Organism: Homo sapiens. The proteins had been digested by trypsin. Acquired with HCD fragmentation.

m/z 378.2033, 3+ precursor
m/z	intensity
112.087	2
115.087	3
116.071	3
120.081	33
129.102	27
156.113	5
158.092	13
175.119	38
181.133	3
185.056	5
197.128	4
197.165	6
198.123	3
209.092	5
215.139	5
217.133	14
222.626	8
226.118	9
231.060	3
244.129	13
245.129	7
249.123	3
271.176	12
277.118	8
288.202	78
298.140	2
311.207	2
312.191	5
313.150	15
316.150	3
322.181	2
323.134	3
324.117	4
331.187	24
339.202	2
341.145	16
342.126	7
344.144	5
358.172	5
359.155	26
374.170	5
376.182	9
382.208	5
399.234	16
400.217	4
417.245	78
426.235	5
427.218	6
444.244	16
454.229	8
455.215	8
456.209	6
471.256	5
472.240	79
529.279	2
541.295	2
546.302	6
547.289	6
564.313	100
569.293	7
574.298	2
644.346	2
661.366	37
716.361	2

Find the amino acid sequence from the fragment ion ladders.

Since the precursor at m/z 378.2033 has charge 3+, its neutral mass is 1131.588 Da.

The y ladder begins at 19.018 (water plus a proton) and is read from the C-terminus:
y1 175.119: +156.101 = R
y2 288.202: +113.083 = L/I
y3 417.245: +129.043 = E
y4 564.313: +147.068 = F
y5 661.366: +97.053 = P
From the last y ion to the whole peptide (MH+): 471.23 = unidentified residues

b series from the N-terminal end, starting value H+ (1.007):
b2 244.129: +243.122 = a gap that fits D + K, or R + S (order open)
b3 359.155: +115.026 = D
b4 472.240: +113.085 = L/I
b5 569.293: +97.053 = P
b6 716.361: +147.068 = F
Difference between MH+ less water and the last b ion: 398.22 = unidentified residues

That gives (243.122 Da)DLPFELR; these steps do not settle the rest. Any L could be I.

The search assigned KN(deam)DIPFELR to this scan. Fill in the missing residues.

243.122 Da is KN(deam), whose residues add up to 243.122.
Its calculated mass is 1131.592 Da, and the precursor gives 1131.588.

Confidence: almost certain, 99%
Ion assignments: 564.31 is y4; 472.24 is b4; 288.20 is y2; 417.25 is y3; 175.12 is y1; 661.37 is y5; 120.08 is F immonium; 359.16 is b3; 331.19 is y5 2+; 399.23 is y3-H2O; 444.24 is a4; 341.15 is b3-H2O; 217.13 is internal PF-CO; 158.09 is y1-NH3; 244.13 is b2; 271.18 is y2-NH3; 226.12 is b2-H2O; 454.23 is b4-H2O; 455.22 is b4-NH3; 277.12 is internal FE; 245.13 is internal PF; 569.29 is b5; 342.13 is b3-NH3; 546.30 is y4-H2O; 547.29 is y4-NH3; 374.17 is internal PFE; 344.14 is internal N(deam)DI; 400.22 is y3-NH3; 249.12 is internal FE-CO; 231.06 is internal N(deam)D; 716.36 is b6; 541.30 is a5; 322.18 is y5-H2O 2+; 112.09 is R-NH3 immonium